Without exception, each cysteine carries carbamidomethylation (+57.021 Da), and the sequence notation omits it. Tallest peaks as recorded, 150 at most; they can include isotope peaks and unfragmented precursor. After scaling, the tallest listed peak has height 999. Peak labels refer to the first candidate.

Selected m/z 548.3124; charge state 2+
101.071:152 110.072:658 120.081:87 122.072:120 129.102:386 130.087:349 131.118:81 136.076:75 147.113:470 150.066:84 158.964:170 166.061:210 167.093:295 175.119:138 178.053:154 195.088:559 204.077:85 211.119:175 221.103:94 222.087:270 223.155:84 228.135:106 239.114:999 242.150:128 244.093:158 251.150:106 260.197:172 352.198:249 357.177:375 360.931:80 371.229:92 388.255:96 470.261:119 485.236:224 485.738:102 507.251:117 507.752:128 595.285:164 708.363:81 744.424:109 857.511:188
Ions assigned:
  147.113 y1 +K
  260.197 y2 +I
  388.255 y3 +Q
  744.424 y6 +NEL
  857.511 y7 +L
  239.114 b2 +TH
  352.198 b3 +L
  595.285 b5 +NE
  708.363 b6 +L
  129.102 y1-H2O
  130.087 y1-NH3
  371.229 y3-NH3
  221.103 b2-H2O
  211.119 a2
  223.155 HL-CO internal
  228.135 LN internal
  242.150 LQ internal
  244.093 NE internal
  251.150 HL internal
  357.177 LNE internal
  470.261 LNEL internal
  485.236 NELQ internal
  101.071 imm. Q
  110.072 imm. H
Candidate sequences:
* THLNELQIK - 99%
Mods: none
Chemical formula: C48H82N14O15
Precursor error: +1.7 ppm
Intensity explained: 68%
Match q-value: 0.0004
Observed mass: 1094.610 Da

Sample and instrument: Source species: Rattus norvegicus. Protein digestion was performed with trypsin.